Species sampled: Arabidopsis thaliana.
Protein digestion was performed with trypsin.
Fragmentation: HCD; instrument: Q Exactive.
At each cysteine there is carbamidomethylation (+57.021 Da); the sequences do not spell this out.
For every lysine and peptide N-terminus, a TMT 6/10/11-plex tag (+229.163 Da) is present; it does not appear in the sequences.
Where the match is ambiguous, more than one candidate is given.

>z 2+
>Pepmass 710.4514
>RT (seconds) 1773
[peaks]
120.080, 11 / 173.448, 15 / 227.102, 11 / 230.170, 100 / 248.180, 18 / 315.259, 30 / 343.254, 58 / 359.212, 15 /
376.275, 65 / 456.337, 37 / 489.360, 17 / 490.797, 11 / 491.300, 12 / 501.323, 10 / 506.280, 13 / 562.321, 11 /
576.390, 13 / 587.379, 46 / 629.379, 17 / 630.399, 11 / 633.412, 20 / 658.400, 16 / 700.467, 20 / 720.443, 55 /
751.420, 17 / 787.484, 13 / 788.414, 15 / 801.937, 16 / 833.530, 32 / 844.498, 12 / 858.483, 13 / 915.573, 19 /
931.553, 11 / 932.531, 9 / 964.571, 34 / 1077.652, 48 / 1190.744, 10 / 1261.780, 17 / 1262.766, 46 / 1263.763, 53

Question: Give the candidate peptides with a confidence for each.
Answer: IIMISGSIK [very strong]

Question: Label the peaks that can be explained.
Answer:
230.17 whole tag
315.26 a1+
343.25 b1+
376.28 y1+
456.34 b2+
489.36 y2+
576.39 y3+
587.38 b3+
633.41 y4+
700.47 b4+
720.44 y5+
833.53 y6+
931.55 b7+
964.57 y7+
1077.65 y8+

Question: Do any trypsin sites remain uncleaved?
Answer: Zero missed sites.

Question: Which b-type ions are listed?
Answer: b1, b2, b3, b4 and b7.

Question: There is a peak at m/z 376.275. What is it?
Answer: For m/z 376.275, the assignment is y1+: the last residue (K), charge 1+.